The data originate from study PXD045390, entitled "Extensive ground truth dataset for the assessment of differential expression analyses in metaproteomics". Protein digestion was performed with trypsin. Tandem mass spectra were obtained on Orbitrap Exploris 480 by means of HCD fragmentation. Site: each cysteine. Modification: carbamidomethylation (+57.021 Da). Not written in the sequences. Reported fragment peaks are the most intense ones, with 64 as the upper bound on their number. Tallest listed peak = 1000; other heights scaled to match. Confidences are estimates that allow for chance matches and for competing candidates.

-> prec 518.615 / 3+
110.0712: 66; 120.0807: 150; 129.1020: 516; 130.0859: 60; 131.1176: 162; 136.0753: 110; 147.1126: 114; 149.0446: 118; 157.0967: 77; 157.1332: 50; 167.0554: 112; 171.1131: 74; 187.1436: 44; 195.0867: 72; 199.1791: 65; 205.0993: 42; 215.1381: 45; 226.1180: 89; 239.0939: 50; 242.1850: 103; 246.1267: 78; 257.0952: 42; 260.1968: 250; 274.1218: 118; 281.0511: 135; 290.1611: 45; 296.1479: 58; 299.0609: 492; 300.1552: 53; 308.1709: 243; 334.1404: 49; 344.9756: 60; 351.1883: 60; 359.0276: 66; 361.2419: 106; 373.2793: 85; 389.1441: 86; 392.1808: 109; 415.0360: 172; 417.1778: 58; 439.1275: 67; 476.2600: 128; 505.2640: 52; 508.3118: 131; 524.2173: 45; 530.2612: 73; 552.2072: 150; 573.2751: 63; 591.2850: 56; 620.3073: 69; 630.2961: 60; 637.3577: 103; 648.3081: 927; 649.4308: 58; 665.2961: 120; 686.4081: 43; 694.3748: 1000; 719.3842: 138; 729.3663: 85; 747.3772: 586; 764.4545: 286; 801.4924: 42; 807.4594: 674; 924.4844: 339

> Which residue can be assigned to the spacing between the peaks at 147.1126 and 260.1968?
The residue matching the gap of 113.0842 is leucine or isoleucine (L/I), residue mass 113.0841.

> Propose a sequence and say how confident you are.
HGLPADGVLGEFTLK
Confidence: very high

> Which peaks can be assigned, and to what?
m/z 147.1126: y1
m/z 260.1968: y2
m/z 361.2419: y3
m/z 508.3118: y4
m/z 637.3577: y5
m/z 694.3748: y6
m/z 807.4594: y7
m/z 195.0867: b2
m/z 308.1709: b3
m/z 476.2600: b5
m/z 591.2850: b6
m/z 296.1479: b6++
m/z 648.3081: b7
m/z 747.3772: b8
m/z 129.1020: y1-H2O
m/z 130.0859: y1-NH3
m/z 242.1850: y2-H2O
m/z 290.1611: b3-H2O
m/z 573.2751: b6-H2O
m/z 630.2961: b7-H2O
m/z 729.3663: b8-H2O
m/z 719.3842: a8
m/z 157.0967: int. GV
m/z 171.1131: int. GL
m/z 187.1436: int. TL-CO
m/z 215.1381: int. TL
m/z 300.1552: int. LGE
m/z 334.1404: int. GEF
m/z 110.0712: H immonium
m/z 120.0807: F immonium
Probable second peptide in the scan: LCDYILKL (2+, m/z 519.29): b2 274.1218, y3 373.2793, b4 552.2072, y5 649.4308, b5 665.2961, y6 764.4545, y7 924.4844